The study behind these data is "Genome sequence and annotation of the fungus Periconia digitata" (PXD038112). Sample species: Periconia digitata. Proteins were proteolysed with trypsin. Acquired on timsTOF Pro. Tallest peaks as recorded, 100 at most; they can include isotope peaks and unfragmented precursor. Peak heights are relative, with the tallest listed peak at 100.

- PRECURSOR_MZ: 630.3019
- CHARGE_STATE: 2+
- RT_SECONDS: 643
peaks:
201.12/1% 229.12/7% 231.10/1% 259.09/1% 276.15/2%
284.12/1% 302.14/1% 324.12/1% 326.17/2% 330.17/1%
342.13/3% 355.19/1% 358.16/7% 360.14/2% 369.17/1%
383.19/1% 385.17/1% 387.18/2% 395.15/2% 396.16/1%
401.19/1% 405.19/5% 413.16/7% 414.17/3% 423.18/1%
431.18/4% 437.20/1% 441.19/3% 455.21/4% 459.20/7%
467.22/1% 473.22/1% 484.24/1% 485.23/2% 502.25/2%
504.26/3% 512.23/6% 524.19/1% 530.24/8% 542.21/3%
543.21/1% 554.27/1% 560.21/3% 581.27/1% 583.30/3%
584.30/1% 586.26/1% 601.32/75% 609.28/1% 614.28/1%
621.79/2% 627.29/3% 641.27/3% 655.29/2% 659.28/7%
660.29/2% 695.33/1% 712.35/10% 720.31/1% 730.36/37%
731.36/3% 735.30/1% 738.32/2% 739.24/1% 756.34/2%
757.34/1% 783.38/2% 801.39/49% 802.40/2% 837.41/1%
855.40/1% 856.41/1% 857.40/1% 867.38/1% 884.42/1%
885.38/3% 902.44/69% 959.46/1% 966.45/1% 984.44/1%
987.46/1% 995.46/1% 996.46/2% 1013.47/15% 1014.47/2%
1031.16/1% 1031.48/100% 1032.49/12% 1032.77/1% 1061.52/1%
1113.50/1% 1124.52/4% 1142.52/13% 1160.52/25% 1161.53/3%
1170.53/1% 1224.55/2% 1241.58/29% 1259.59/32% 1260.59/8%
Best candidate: VEETAEPVEEK [0.99]
Formula: C53H86N12O23 | Error: -2.9 ppm | Explained intensity: 84% | Bond coverage: 10 of 10 | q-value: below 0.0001 | Protein: PH domain-containing protein (PDIGIT_LOCUS1095, A0A9W4U303) | Position in protein: 624-634 | Protein's organism: Periconia digitata | Order not fixed by the main ion series: none
Fragment ions: 201.12 a2, 229.12 b2, 231.10 int. ET, 259.09 int. EE, 276.15 y2, 326.17 int. EPV, 330.17 a3, 358.16 b3, 387.18 y3-H2O, 405.19 y3, 441.19 b4-H2O, 455.21 int. EPVE, 459.20 b4, 504.26 y4, 512.23 b5-H2O, 530.24 b5, 583.30 y5-H2O, 584.30 y5-H2O isotope, 601.32 y5, 621.79 precursor-NH3^2, 641.27 b6-H2O, 659.28 b6, 660.29 b6 isotope, 712.35 y6-H2O, 730.36 y6, 731.36 y6 isotope, 738.32 b7-H2O, 756.34 b7, 757.34 b7 isotope, 783.38 y7-H2O, 801.39 y7, 802.40 y7 isotope, 855.40 b8, 884.42 y8-H2O, 902.44 y8, 966.45 b9-H2O, 984.44 b9, 1013.47 y9-H2O, 1014.47 y9-H2O isotope, 1031.48 y9, 1032.49 y9 isotope, 1113.50 b10, 1142.52 y10-H2O, 1160.52 y10, 1161.53 y10 isotope, 1259.59 precursor, 1260.59 precursor isotope